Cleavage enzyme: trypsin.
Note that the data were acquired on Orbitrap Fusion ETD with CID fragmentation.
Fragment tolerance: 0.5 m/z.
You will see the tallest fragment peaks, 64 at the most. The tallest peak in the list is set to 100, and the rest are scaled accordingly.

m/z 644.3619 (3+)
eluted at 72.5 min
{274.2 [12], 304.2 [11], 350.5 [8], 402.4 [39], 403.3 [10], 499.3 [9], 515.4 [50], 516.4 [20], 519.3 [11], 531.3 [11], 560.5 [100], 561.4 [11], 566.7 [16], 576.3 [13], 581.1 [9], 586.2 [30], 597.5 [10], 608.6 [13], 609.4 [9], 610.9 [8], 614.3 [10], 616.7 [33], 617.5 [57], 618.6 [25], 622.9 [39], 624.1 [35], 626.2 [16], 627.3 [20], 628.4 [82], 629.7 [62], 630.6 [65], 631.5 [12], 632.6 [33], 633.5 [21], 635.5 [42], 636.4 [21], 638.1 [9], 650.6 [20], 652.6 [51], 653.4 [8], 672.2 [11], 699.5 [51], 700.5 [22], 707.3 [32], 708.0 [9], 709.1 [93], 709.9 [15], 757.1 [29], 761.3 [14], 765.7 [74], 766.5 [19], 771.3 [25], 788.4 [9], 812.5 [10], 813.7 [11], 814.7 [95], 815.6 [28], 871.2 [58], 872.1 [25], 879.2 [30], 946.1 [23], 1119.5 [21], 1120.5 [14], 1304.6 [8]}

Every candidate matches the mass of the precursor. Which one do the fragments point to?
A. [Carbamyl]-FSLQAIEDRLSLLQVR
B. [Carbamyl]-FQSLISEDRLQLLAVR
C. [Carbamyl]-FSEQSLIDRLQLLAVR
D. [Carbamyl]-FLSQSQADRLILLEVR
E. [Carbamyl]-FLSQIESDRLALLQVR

Answer: E ([Carbamyl]-FLSQIESDRLALLQVR). Count of matched b and y ions: 13 for A, 13 for B, 9 for C, 12 for D and 24 for E.

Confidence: 85%
Assigned peaks: 274.2 y2 +VR, 402.4 y3 +Q, 515.4 y4 +L, 628.4 y5 +L, 699.5 y6 +A, 350.5 y6²⁺, 812.5 y7 +L, 586.2 y10²⁺ +SDR, 650.6 y11²⁺ +E, 707.3 y12²⁺ +I, 771.3 y13²⁺ +Q, 814.7 y14²⁺ +S, 871.2 y15²⁺ +L, 581.1 y15³⁺, 304.2 b2 +[Carbamyl]-FL, 519.3 b4 +SQ, 761.3 b6 +IE, 1119.5 b9 +SDR, 560.5 b9²⁺, 616.7 b10²⁺ +L, 652.6 b11²⁺ +A, 709.1 b12²⁺ +L, 765.7 b13²⁺ +L, 879.2 b15²⁺ +QV, 614.3 b5-H2O, 403.3 y3+i, 516.4 y4+i, 700.5 y6+i, 1120.5 b9+i